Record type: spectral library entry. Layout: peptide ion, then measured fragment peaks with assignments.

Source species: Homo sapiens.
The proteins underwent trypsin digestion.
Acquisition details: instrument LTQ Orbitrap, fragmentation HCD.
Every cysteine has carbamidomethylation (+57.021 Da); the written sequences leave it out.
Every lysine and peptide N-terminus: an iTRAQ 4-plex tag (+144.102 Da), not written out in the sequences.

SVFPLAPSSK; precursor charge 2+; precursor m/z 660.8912
101.087   7
103.054   3
120.080   7 = imm. F
129.065   4
130.049   7
132.080   4
136.075   4
141.102   4
145.109   29 = intact tag
155.081   7
158.092   3
167.081   6
171.076   4
175.119   8
183.076   4
183.149   9 = int(PL-CO)
195.076   4
197.128   4
204.146   15 = a1
211.144   5 = int(PL)
212.103   3
214.131   8
232.141   29 = b1
241.082   6
246.193   4
291.215   55 = y1
301.199   4
303.215   10 = a2
331.209   32 = b2
348.238   5
355.744   4
358.259   3
360.237   3 = y2-H2O
371.279   4
378.247   19 = y2
388.232   4
388.267   24
402.247   6
405.259   5
419.274   4
430.241   5
442.317   15
450.283   45 = a3
465.278   13 = y3
478.277   34 = b3
502.273   5
514.311   6
519.302   7
544.321   7 = y4-H2O
562.331   100 = y4
586.331   5
599.326   4
615.355   4 = y5-H2O
616.355   38
628.346   5
633.367   23 = y5
638.436   11
647.369   3
688.412   7 = b5
709.474   8
746.452   6 = y6
759.450   5 = b6
838.521   3
843.507   30 = y7
Confidence in the match: confident

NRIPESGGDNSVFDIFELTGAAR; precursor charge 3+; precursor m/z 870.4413
103.054   35
110.071   6
120.081   100 = imm. F
127.050   5
132.081   5
136.075   6
145.108   11 = intact tag
145.114   6
167.081   12
169.096   5
173.531   9
175.118   16 = y1
227.102   9 = int(PE)
229.130   5 = y2-NH3
259.153   5 = b1
261.159   5 = int(IF)
277.149   6
291.216   21
305.143   11
363.721   8
373.230   7
374.215   27 = y4
378.218   5
398.227   10 = b2-NH3
415.253   32 = b2
422.258   11
449.748   6 = b7(2+)
475.262   69 = y5
487.270   6
511.312   12 = b3-NH3
528.339   19 = b3
535.769   39 = b9(2+)
584.280   6 = b10-NH3(2+)
588.346   43 = y6
592.792   27 = b10(2+)
613.795   5
614.276   7
618.794   5
621.304   5
621.807   5
622.312   14
627.302   49 = b11-H2O(2+)
627.805   50 = b11-H2O(2+) M+1
636.308   52 = b11(2+)
662.838   7
663.335   13
671.846   13
676.841   18 = b12-H2O(2+)
685.842   13 = b12(2+)
700.382   6
703.283   5
717.390   31 = y7
727.358   9
745.371   13
754.433   12 = b5
759.876   9
816.892   10 = b14(2+)
817.391   24
823.447   5 = b6-H2O
864.458   28 = y8
947.533   5
1208.165   5
1390.639   5
1413.797   5
Confidence in the match: confident

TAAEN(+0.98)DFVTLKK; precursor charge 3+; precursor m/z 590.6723
101.087   10
103.054   19
110.071   16
120.080   45 = imm. F
129.102   7
130.065   7
132.080   7
136.075   6
141.102   5
145.096   7
145.108   20
145.113   7
163.119   7
167.092   7
175.118   13
218.163   10 = a1
219.148   6
228.182   7
246.158   6 = b1
282.209   6 = y2(2+)
291.215   74 = y1
317.194   11 = b2
338.752   8 = y3(2+)
360.236   8 = a3
378.246   7
388.232   24 = b3
388.264   14
389.276   49 = y4(2+)
392.263   8
402.246   8
404.297   5
419.310   8
421.218   7
438.810   29 = y5(2+)
445.289   9
449.286   5
457.251   9
487.338   5 = int(TLK)
489.278   9 = a4
503.337   8 = y6-H2O(2+)
512.343   100 = y6(2+)
517.273   30 = b4
563.412   43 = y2
569.858   21 = y7(2+)
584.669   17 = parent-H2O(3+)
618.370   6 = y8-H2O(2+)
627.371   19 = y8(2+)
631.316   9
632.300   14 = b5
633.443   6
643.334   5
676.496   21 = y3
691.897   9 = y9(2+)
727.413   8 = y10(2+)
729.319   6 = b6-H2O
746.340   18
747.329   29 = b6
762.932   17 = y11(2+)
777.543   43 = y4
812.961   5
813.457   25
876.611   8 = y5
879.577   7
894.399   5 = b7
Confidence in the match: confident